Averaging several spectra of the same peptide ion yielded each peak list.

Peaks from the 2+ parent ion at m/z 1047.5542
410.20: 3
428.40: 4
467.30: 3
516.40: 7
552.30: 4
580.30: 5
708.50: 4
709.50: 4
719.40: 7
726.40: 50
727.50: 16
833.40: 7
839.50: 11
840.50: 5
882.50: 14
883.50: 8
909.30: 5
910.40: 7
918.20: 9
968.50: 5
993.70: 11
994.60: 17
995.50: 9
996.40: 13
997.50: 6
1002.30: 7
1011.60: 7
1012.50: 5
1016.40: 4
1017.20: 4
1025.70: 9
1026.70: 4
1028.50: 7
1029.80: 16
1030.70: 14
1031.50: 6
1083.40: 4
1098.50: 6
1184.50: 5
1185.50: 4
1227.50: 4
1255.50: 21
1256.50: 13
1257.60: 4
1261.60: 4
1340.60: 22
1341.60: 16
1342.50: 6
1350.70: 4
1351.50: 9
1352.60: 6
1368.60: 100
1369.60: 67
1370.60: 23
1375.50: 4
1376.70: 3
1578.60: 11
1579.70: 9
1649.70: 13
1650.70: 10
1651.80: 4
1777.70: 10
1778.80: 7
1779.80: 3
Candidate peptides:
* RSTC[Carbamidomethyl]TINYSTALPLAQGIK - 0.99
Elemental formula: C90H152N26O29S
Intensity explained: 73%
Bonds covered: 11 of 18
Protein match: Alpha-aminoadipic semialdehyde dehydrogenase (Aldh7a1, Q64057)
Order not fixed by the main ion series: R1-I6, P13-L14, I18-K19
Marked peaks:
516.40,y5
708.50,y7-18
709.50,y7-17
719.40,b6
726.40,y7
727.50,y7 13C
833.40,b7
839.50,y8
840.50,y8 13C
910.40,y9
918.20,b17(2+)
968.50,a8
994.60,y10-17
995.50,y10-17 13C
996.40,b8
997.50,b8 13C
1011.60,y10
1012.50,y10 13C
1083.40,b9
1098.50,y11
1184.50,b10
1185.50,b10 13C
1227.50,a11
1255.50,b11
1256.50,b11 13C
1261.60,y12
1340.60,a12
1350.70,b12-18
1351.50,b12-17
1352.60,b12-17 13C
1368.60,b12
1369.60,b12 13C
1578.60,b14
1579.70,b14 13C
1649.70,b15
1650.70,b15 13C
1777.70,b16
1778.80,b16 13C

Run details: Sample organism: Rattus norvegicus. Peptides were fragmented with CID. Low-resolution MS/MS; allow 0.5 m/z on fragment masses.